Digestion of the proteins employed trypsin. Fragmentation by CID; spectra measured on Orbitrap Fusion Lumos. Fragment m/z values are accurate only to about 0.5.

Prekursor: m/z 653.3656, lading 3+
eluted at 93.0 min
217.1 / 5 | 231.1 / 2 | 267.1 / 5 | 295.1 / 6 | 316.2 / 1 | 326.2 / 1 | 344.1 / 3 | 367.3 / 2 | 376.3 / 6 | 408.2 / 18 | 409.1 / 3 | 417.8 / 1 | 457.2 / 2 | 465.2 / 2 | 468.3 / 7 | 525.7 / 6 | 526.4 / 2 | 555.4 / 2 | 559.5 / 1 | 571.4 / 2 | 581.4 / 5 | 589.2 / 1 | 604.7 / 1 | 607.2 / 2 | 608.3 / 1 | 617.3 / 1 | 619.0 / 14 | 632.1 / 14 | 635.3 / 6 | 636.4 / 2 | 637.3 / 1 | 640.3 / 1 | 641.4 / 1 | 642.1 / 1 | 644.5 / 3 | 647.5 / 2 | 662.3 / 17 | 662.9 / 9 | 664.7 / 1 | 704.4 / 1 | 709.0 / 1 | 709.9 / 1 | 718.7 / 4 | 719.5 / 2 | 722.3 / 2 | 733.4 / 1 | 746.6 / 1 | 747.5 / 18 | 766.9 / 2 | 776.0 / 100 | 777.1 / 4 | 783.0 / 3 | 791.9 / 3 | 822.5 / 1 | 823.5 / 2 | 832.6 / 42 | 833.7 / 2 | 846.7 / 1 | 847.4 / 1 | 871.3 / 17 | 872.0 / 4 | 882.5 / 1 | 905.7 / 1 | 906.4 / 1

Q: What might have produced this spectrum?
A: M[+15.9949]FIGGLSWDTTK[+229.1629]K[+229.1629] 0.99

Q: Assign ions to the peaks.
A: 267.1 = a(2), 295.1 = b(2), 376.3 = y(1), 408.2 = b(3), 409.1 = b(3) M+1, 468.3 = y(4) 2+, 619.0 = y(6) 2+, 635.3 = b(6), 636.4 = b(6) M+1, 662.3 = y(7) 2+, 747.5 = y(9) 2+, 776.0 = y(10) 2+, 783.0 = b(12)-H2O 2+, 791.9 = b(12) 2+, 832.6 = y(11) 2+

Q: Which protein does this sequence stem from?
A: Heterogeneous nuclear ribonucleoprotein D0 (HNRNPD, Q14103), residues 99 to 111.

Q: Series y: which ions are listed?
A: y1, y4, y6, y7, y9, y10 and y11.

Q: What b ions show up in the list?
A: b2, b3, b6 and b12.